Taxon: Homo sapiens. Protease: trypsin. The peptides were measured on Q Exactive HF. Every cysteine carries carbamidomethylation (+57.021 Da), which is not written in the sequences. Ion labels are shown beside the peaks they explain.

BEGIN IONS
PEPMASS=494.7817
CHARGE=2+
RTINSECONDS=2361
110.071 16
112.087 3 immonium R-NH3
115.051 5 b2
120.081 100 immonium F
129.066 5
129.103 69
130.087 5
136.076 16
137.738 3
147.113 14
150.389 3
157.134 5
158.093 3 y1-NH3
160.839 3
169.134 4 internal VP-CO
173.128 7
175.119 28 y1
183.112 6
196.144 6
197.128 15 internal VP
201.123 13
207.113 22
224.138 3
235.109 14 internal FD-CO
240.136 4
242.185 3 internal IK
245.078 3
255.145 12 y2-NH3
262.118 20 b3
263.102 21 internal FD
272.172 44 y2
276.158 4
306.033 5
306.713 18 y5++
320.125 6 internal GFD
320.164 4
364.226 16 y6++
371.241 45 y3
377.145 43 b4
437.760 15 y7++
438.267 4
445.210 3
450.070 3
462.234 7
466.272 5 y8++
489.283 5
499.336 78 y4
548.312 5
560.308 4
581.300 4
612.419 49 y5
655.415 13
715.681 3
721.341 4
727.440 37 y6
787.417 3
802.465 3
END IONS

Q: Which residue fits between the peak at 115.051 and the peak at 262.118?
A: Delta = 147.067; match: phenylalanine (F) (residue mass 147.068).

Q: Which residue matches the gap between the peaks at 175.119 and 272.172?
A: Peak-to-peak difference 97.053; matches proline (P), residue mass 97.053.

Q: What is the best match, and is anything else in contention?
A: GGFDIKVPR
ID confidence: very high, 99%
Also possible: none found